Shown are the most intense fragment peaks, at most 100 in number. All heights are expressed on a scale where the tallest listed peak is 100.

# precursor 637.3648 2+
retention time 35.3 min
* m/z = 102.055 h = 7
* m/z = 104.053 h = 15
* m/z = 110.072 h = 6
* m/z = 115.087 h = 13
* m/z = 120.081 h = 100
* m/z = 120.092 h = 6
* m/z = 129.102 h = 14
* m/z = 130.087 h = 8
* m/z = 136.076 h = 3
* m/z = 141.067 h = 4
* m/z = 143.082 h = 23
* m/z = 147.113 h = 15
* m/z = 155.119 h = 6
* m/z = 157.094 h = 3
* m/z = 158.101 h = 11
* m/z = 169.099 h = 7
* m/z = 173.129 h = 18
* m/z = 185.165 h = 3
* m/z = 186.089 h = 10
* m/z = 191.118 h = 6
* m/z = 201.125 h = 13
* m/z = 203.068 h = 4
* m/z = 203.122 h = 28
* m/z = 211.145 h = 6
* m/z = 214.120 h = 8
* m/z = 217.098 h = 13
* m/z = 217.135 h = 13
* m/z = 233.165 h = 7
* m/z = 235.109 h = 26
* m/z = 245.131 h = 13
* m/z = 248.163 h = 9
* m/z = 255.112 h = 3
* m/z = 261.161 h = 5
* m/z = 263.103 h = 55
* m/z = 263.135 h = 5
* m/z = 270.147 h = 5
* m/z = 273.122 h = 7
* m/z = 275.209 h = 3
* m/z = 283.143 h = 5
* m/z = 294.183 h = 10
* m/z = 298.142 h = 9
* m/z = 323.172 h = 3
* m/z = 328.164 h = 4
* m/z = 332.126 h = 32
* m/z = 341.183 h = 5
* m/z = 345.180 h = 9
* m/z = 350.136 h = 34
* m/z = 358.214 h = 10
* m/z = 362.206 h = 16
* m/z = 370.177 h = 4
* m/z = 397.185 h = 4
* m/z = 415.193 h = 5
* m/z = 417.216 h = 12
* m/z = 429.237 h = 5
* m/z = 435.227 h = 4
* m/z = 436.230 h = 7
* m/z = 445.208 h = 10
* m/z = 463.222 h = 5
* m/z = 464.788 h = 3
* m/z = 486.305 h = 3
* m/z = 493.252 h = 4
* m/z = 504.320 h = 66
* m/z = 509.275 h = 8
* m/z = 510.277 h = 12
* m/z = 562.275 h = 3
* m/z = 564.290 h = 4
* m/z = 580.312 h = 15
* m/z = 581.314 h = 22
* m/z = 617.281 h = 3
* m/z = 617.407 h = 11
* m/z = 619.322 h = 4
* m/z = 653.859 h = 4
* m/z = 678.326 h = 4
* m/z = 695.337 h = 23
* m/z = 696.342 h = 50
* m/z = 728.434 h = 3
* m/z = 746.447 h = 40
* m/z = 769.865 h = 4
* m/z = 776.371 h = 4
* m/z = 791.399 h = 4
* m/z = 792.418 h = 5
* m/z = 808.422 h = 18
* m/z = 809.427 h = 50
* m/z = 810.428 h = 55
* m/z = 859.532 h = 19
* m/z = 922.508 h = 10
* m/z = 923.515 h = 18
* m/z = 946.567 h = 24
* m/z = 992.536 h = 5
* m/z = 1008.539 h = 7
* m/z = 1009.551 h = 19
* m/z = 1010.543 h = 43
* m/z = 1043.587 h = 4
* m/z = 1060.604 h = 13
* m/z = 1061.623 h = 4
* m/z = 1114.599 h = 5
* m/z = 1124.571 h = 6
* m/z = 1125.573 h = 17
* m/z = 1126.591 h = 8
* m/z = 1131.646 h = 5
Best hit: AAANSIEIPLFK
Estimated confidence: near certain
Other contenders: none
Precursor mass error: +5.7 ppm
Protein match: Enolase (MMP1328, Q6LXM2)
Protein positions: 94-105
Taxon: Methanococcus maripaludis
Observed mass: 1272.715 Da
Order taken from the database: P9-L10
Ions assigned: 147.113 [y1], 294.183 [y2], 504.320 [y4], 617.407 [y5], 746.447 [y6], 859.532 [y7], 946.567 [y8], 1060.604 [y9], 1131.646 [y10], 143.082 [b2], 214.120 [b3], 328.164 [b4], 415.193 [b5], 129.102 [y1-H2O], 130.087 [y1-NH3], 728.434 [y6-H2O], 464.788 [y8-H2O++], 1043.587 [y9-NH3], 397.185 [b5-H2O], 115.087 [a2], 255.112 [internal-ANS-H2O], 273.122 [internal-ANS], 358.214 [internal-PLF], 102.055 [imm. E], 120.081 [imm. F]
Probably mixed in: FDSLIDAFNTK [z=2] - 248.163 [y2], 263.103 [b2], 350.136 [b3], 362.206 [y3], 463.222 [b4], 509.275 [y4], 580.312 [y5], 695.337 [y6], 808.422 [y7], 1008.539 [y9]

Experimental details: The study covers Nitratidesulfovibrio vulgaris str. Hildenborough and Methanococcus maripaludis S2. Sample conditions: material: whole cells; medium: CCMA medium, anaerobic, 37 °C; time: stationary phase. Cleaved with trypsin. Fragmentation by HCD; spectra measured on Orbitrap Exploris 480.